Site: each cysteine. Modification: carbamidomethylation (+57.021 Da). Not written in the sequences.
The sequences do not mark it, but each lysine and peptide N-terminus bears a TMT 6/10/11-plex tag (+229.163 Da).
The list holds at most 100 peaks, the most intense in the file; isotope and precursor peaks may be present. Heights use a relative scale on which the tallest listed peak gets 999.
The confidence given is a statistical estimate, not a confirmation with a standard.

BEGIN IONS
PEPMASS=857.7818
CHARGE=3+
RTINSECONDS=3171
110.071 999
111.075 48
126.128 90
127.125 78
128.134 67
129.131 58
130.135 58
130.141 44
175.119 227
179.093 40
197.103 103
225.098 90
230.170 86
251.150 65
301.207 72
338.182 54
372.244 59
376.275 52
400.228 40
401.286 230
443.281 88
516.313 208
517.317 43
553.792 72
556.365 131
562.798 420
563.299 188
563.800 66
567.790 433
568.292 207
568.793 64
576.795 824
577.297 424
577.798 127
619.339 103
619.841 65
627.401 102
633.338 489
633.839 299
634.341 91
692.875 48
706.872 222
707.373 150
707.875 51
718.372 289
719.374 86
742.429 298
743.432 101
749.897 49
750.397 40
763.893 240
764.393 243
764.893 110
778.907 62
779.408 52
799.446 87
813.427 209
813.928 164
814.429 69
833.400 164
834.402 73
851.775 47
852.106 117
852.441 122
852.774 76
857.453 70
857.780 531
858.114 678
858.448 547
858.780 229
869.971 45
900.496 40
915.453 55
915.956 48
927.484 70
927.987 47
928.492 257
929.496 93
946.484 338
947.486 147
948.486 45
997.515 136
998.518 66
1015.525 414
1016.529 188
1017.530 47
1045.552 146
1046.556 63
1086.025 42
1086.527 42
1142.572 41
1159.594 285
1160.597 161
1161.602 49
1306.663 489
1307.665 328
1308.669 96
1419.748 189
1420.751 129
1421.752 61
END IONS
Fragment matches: 175.119 = y1 +R | 401.286 = y3 +LI | 516.313 = y4 +D | 718.372 = y6 +SD | 833.400 = y7 +D | 946.484 = y8 +L | 1045.552 = y9 +V | 1159.594 = y10 +N | 1306.663 = y11 +F | 1419.748 = y12 +L | 778.907 = y13^2 +H | 915.453 = y16^2 +GES | 301.207 = b1 +A | 372.244 = b2 +A | 443.281 = b3 +A | 556.365 = b4 +L | 627.401 = b5 +A | 742.429 = b6 +D | 799.446 = b7 +G | 928.492 = b8 +E | 1015.525 = b9 +S | 576.795 = b10^2 +H | 633.338 = b11^2 +L | 706.872 = b12^2 +F | 763.893 = b13^2 +N | 813.427 = b14^2 +V | 869.971 = b15^2 +L | 927.484 = b16^2 +D | 1086.025 = b19^2 +SDD | 1142.572 = b20^2 +L | 997.515 = b9-H2O | 567.790 = b10-H2O^2 | 900.496 = a8 | 851.775 = parent-H2O^3 | 852.106 = parent-NH3^3 | 857.780 = parent^3 | 197.103 = SH-CO internal | 225.098 = SH internal | 251.150 = HL internal | 338.182 = SHL internal | 110.071 = imm H | 230.170 = cleaved tag | 126.128 = reporter | 127.125 = reporter | 128.134 = reporter | 129.131 = reporter | 130.135 = reporter | 130.141 = reporter | 111.075 = imm H isotope | 517.317 = y4 isotope | 568.292 = b10-H2O^2 isotope | 568.793 = b10-H2O^2 2nd isotope | 577.297 = b10^2 isotope | 577.798 = b10^2 2nd isotope | 633.839 = b11^2 isotope | 634.341 = b11^2 2nd isotope | 707.373 = b12^2 isotope | 707.875 = b12^2 2nd isotope | 719.374 = y6 isotope | 743.432 = b6 isotope | 764.393 = b13^2 isotope | 764.893 = b13^2 2nd isotope | 779.408 = y13^2 isotope | 813.928 = b14^2 isotope | 814.429 = b14^2 2nd isotope | 834.402 = y7 isotope | 852.441 = parent-NH3^3 isotope | 852.774 = parent-NH3^3 2nd isotope | 858.114 = parent^3 isotope | 858.448 = parent^3 2nd isotope | 858.780 = parent^3 3rd isotope | 915.956 = y16^2 isotope | 927.987 = b16^2 isotope | 929.496 = b8 isotope | 947.486 = y8 isotope | 948.486 = y8 2nd isotope | 998.518 = b9-H2O isotope | 1016.529 = b9 isotope | 1017.530 = b9 2nd isotope | 1046.556 = y9 isotope | 1086.527 = b19^2 isotope | 1160.597 = y10 isotope | 1161.602 = y10 2nd isotope | 1307.665 = y11 isotope | 1308.669 = y11 2nd isotope | 1420.751 = y12 isotope | 1421.752 = y12 2nd isotope
Plausible peptides:
1. AAALADGESHLFNVLDSDDLIR, firm, 99%
PTMs: only the fixed ones | Share of listed intensity explained: 92% | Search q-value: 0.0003 | From protein: 3-phosphoshikimate 1-carboxyvinyltransferase (aroA, A0ABX6NGV2) | Protein's organism: Oceanidesulfovibrio marinus | Precursor neutral mass: 2570.324 Da

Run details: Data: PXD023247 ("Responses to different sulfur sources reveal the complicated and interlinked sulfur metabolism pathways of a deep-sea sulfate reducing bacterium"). The sample is from Oceanidesulfovibrio marinus. The sample: run type: fraction series; strain: CS1; material: cells. Digestion: trypsin. Spectra were acquired by HCD fragmentation; the instrument was Q Exactive Plus.